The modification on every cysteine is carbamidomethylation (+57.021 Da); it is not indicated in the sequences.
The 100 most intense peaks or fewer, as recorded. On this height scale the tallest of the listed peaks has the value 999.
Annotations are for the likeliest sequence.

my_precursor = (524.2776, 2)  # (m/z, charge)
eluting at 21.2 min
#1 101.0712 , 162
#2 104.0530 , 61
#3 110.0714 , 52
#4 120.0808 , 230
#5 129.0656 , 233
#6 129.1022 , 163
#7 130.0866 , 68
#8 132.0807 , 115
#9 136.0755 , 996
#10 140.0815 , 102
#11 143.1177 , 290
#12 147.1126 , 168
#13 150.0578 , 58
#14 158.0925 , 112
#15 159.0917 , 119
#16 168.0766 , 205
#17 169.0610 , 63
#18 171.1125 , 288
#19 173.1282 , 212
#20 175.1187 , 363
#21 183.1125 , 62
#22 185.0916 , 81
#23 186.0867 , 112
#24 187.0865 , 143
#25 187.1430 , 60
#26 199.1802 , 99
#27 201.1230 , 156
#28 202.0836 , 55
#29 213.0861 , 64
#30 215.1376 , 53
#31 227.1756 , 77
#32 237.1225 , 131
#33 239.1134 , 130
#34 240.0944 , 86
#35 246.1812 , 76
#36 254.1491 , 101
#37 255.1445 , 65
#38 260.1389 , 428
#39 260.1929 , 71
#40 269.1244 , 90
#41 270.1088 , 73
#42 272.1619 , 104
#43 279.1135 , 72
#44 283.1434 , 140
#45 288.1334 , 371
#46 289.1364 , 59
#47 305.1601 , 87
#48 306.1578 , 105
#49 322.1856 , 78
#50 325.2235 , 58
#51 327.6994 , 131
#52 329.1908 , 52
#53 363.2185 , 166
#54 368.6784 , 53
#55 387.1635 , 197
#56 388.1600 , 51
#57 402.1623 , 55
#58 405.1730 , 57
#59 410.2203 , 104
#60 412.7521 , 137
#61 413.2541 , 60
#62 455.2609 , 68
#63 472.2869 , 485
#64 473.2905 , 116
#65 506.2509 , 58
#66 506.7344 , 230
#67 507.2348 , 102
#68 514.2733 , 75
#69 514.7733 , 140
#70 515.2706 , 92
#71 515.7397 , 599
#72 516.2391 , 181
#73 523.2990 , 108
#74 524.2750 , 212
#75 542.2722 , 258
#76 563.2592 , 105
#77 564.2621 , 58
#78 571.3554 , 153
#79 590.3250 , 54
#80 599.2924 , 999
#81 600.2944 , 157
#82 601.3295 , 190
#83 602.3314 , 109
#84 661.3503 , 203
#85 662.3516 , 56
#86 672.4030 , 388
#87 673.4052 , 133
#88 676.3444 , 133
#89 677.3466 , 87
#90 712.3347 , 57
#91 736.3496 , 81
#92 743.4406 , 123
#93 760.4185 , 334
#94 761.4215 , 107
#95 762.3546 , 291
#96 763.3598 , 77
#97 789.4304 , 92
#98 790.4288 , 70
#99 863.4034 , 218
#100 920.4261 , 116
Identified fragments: 129.1022 is y1-H2O; 130.0866 is y1-NH3; 147.1126 is y1; 159.0917 is Imm-W; 260.1389 is a2; 260.1929 is y2; 288.1334 is b2; 289.1364 is b2 13C; 524.2750 is precursor 2+; 661.3503 is y6; 662.3516 is y6 13C; 760.4185 is y7; 761.4215 is y7 13C
Leading candidate: TWVASNEIK
P(correct): 0.90
Mods: none; Elemental formula: C47H74N12O15; Error: +0.9 ppm; Share of listed intensity explained: 15%; Protein match: CCR4-NOT transcription complex subunit 3 (CNOT3, O75175); Residues: 64-72; Neutral mass: 1046.541 Da

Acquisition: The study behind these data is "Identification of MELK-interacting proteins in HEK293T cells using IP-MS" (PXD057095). Sampled organism(s): Homo sapiens. The sample was digested using trypsin. MS2 spectra: HCD, acquired on Q Exactive HF.